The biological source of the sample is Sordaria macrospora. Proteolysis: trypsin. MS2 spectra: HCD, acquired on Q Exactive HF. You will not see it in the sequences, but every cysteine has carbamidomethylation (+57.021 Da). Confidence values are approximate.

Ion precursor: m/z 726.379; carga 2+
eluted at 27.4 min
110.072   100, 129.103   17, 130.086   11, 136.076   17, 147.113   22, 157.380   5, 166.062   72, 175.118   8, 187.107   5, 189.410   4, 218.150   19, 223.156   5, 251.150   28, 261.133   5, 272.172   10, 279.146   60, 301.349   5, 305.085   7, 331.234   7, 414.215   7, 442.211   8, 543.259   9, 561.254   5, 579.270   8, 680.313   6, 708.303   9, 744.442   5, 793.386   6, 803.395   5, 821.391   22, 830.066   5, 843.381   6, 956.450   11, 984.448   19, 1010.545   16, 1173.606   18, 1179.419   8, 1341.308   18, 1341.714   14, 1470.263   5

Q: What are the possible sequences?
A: (fo)-HLYHELYHLAK (85%); alternatively other (15%)

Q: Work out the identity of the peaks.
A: 110.072 imm(H), 129.103 y1-H2O, 130.086 y1-NH3, 136.076 imm(Y), 147.113 y1, 166.062 b1, 218.150 y2, 251.150 a2, 261.133 b2-H2O, 279.146 b2, 331.234 y3, 414.215 a3, 442.211 b3, 543.259 int(LYHE), 561.254 b8 2+, 579.270 b4, 680.313 a5, 708.303 b5, 744.442 y6, 803.395 b6-H2O, 821.391 b6, 984.448 b7, 1010.545 y8, 1173.606 y9